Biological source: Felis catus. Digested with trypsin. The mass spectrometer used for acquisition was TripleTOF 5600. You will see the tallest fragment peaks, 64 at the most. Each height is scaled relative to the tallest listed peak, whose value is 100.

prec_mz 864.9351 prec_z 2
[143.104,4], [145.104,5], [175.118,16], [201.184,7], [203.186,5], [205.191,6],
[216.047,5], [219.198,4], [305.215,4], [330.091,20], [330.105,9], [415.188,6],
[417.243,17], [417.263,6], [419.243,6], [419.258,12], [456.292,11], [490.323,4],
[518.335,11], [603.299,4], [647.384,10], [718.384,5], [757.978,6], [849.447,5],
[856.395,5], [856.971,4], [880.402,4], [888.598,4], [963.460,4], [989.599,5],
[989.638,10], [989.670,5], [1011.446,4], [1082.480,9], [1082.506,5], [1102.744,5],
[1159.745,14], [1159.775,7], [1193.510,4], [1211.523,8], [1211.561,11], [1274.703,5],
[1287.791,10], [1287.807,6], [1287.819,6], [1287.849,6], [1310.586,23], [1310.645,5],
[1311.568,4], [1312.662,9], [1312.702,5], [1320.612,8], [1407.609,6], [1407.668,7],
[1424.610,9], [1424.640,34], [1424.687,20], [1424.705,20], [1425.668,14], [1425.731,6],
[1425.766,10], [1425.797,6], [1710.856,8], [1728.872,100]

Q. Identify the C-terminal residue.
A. Arginine (R).

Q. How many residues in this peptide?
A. The peptide is 12 residues long.

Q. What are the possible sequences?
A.
#1 (+304.21)-NVEAMNYADIER	high

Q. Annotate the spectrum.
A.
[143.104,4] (?), [145.104,5] (?), [175.118,16] (y1+), [201.184,7] (?), [203.186,5] (?), [205.191,6] (?),
[216.047,5] (?), [219.198,4] (?), [305.215,4] (?), [330.091,20] (?), [330.105,9] (?), [415.188,6] (?),
[417.243,17] (y3+), [417.263,6] (?), [419.243,6] (?), [419.258,12] (b1+), [456.292,11] (?), [490.323,4] (a2+),
[518.335,11] (?), [603.299,4] (y5+), [647.384,10] (?), [718.384,5] (b4+), [757.978,6] (?), [849.447,5] (b5+),
[856.395,5] (precursor-NH3++), [856.971,4] (?), [880.402,4] (y7+), [888.598,4] (?), [963.460,4] (?), [989.599,5] (?),
[989.638,10] (?), [989.670,5] (?), [1011.446,4] (y8+), [1082.480,9] (?), [1082.506,5] (y9+), [1102.744,5] (?),
[1159.745,14] (?), [1159.775,7] (?), [1193.510,4] (y10-H2O+), [1211.523,8] (y10+), [1211.561,11] (?), [1274.703,5] (?),
[1287.791,10] (?), [1287.807,6] (?), [1287.819,6] (?), [1287.849,6] (?), [1310.586,23] (y11+), [1310.645,5] (?),
[1311.568,4] (?), [1312.662,9] (?), [1312.702,5] (?), [1320.612,8] (?), [1407.609,6] (?), [1407.668,7] (b10-H2O+),
[1424.610,9] (?), [1424.640,34] (?), [1424.687,20] (?), [1424.705,20] (?), [1425.668,14] (b10+), [1425.731,6] (?),
[1425.766,10] (?), [1425.797,6] (?), [1710.856,8] (?), [1728.872,100] (?)

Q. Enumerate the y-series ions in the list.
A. y1, y3, y5, y7, y8, y9, y10 and y11.

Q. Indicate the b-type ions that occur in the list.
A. b1, b4, b5 and b10.

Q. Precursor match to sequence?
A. m/z calculated: 864.9300. Resulting error: +5.8 ppm.

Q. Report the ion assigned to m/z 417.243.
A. m/z 417.243 corresponds to y3+, i.e. the last 3 residues (IER), charge 1+.